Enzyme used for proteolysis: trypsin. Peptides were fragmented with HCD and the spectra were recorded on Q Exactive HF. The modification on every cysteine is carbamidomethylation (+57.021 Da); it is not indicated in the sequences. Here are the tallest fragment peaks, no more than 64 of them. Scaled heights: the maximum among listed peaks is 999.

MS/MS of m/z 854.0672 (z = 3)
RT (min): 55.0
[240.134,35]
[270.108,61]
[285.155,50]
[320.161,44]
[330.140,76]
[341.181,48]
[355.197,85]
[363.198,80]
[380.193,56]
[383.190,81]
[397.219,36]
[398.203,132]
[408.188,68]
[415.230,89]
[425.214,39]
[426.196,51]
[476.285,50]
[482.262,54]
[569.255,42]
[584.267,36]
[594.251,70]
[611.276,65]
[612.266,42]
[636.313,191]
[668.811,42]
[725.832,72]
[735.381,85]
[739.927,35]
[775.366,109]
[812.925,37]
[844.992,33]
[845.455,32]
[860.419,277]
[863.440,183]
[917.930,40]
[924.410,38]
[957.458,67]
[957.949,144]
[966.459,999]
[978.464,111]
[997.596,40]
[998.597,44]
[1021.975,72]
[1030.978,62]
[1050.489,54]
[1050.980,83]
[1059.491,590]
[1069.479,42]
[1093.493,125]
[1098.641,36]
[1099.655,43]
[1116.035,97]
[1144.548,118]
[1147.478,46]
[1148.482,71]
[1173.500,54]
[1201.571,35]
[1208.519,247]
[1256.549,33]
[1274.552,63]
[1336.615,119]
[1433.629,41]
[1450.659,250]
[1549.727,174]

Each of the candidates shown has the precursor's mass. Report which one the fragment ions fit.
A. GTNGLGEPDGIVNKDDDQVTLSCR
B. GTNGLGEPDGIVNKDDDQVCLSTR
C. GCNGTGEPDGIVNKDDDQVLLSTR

Chosen: B (GTNGLGEPDGIVNKDDDQVCLSTR).

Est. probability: 0.99
Peak assignments:
270.108 int PDG
285.155 int NGL
330.140 b4
363.198 y3
383.190 int PDGI
425.214 b5-H2O
426.196 b5-NH3
476.285 y4
482.262 int PDGIV
611.276 b7-H2O
612.266 b7-NH3
636.313 y5
668.811 y11(2+)
725.832 y12(2+)
735.381 y6
775.366 y13(2+)
860.419 y15(2+)
863.440 y7
917.930 y16(2+)
957.458 y17-H2O(2+)
957.949 y17-NH3(2+)
966.459 y17(2+)
978.464 y8
1021.975 y18-H2O(2+)
1030.978 y18(2+)
1050.489 y19-H2O(2+)
1050.980 y19-NH3(2+)
1059.491 y19(2+)
1093.493 y9
1116.035 y20(2+)
1144.548 y21(2+)
1201.571 y22(2+)
1208.519 y10
1336.615 y11
1433.629 y12-NH3
1450.659 y12
1549.727 y13